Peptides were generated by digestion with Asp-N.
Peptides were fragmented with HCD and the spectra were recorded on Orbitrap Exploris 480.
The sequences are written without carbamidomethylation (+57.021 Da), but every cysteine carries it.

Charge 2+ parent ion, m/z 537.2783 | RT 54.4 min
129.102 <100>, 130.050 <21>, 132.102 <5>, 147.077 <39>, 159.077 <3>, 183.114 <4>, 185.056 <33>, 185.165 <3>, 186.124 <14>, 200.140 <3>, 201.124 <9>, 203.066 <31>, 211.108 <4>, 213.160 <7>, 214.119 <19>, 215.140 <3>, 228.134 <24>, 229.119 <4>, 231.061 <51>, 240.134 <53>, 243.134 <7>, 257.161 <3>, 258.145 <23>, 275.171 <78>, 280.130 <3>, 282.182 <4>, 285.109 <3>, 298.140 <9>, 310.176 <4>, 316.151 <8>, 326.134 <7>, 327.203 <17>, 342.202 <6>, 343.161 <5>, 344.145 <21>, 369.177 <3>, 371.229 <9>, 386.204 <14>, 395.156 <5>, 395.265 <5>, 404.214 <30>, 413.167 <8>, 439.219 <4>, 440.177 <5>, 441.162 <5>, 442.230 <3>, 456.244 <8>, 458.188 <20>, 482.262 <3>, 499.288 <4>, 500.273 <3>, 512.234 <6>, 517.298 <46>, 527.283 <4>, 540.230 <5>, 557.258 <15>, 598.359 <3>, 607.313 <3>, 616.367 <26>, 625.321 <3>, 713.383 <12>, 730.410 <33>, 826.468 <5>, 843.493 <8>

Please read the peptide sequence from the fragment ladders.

Precursor (2+) at m/z 537.2783: neutral mass 1072.542 Da.

The y ions, taken from the C-terminus, build up from water plus a proton (19.018):
y1 147.077: +128.059 = Q
y2 275.171: +128.094 = K
y3 404.214: +129.043 = E
y4 517.298: +113.084 = L/I
y5 616.367: +99.069 = V
y6 730.410: +114.043 = N
y7 843.493: +113.083 = L/I
What remains between the final y ion and the whole peptide (MH+)? 230.06 = a mass that would fit D + D

The b series is read from the N-terminus and starts from a proton (1.007):
b2 231.061: +230.054 = a mass that would fit D + D
b3 344.145: +113.084 = L/I
b4 458.188: +114.043 = N
b5 557.258: +99.070 = V

These steps get as far as [230.054]LNVLEKQ, leaving the gaps open. Each L may be isoleucine.

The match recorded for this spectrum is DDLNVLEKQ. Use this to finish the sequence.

230.054 = DD (calculated 230.054)
The whole peptide comes to 1072.540 Da, against 1072.542 measured.

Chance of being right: 0.99
What each peak is: 275.171 is y2; 231.061 is b2; 517.298 is y4; 147.077 is y1; 730.410 is y6; 203.066 is a2; 404.214 is y3; 616.367 is y5; 228.134 is internal LN; 258.145 is y2-NH3; 344.145 is b3; 130.050 is y1-NH3; 458.188 is b4; 214.119 is internal NV; 327.203 is internal LNV; 557.258 is b5; 386.204 is y3-H2O; 186.124 is internal NV-CO; 713.383 is y6-NH3; 371.229 is internal LEK; 201.124 is internal DL-CO; 316.151 is a3; 843.493 is y7; 456.244 is internal NVLE; 243.134 is internal LE; 213.160 is internal VL; 326.134 is b3-H2O; 342.202 is internal VLE; 441.162 is b4-NH3; 540.230 is b5-NH3; 440.177 is b4-H2O; 826.468 is y7-NH3; 343.161 is internal DLN; 229.119 is internal DL; 499.288 is y4-H2O; 215.140 is internal LE-CO; 598.359 is y5-H2O; 442.230 is internal DLNV; 200.140 is internal LN-CO; 500.273 is y4-NH3; 257.161 is y2-H2O; 185.165 is internal VL-CO